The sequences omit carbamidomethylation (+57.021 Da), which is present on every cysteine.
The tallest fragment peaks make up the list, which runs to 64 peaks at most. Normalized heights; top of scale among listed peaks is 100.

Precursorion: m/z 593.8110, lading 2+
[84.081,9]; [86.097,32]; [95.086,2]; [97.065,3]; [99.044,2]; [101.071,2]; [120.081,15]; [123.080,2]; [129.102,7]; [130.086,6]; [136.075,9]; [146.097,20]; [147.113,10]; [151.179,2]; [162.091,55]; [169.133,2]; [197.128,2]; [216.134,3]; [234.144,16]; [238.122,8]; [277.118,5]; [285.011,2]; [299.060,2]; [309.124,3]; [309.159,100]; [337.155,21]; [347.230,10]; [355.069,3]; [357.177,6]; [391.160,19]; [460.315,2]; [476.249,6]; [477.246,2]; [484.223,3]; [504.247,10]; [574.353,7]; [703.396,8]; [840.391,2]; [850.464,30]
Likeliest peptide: [Delta:H(2)C(2)]-FYFENLLSK [strong]
Modifications: an acetaldehyde adduct on the N-terminus; Theoretical neutral mass: 1185.6070 Da; Precursor error: +0.4 ppm; Cleavages seen: 7 of 8; Protein match: Calcium/calmodulin-dependent protein kinase type II subunit gamma (Camk2g, Q923T9); Taxon: Mus musculus; Observed mass: 1185.607 Da; Order not fixed by the main ion series: F1-Y2
Ions assigned: 84.081 [immonium K-NH3], 86.097 [immonium L/I], 120.081 [immonium F], 129.102 [y1-H2O], 130.086 [y1-NH3], 136.075 [immonium Y], 146.097 [a1], 147.113 [y1], 216.134 [y2-H2O], 234.144 [y2], 277.118 [FE internal], 309.159 [a2], 337.155 [b2], 347.230 [y3], 357.177 [ENL internal], 391.160 [FEN internal], 460.315 [y4], 484.223 [b3], 504.247 [FENL internal], 574.353 [y5], 703.396 [y6], 840.391 [b6], 850.464 [y7]

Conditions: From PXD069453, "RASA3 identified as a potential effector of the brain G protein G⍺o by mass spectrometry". The sample was prepared from Mus musculus. Sample details: material: whole brain lysate immunoprecipitate; treatment: anti-Gαo IP, GDP; dose: 100 µM nucleotide; extract: gel plug in-gel tryptic digest. The protease here was trypsin. Instrument for these spectra: Q Exactive Plus.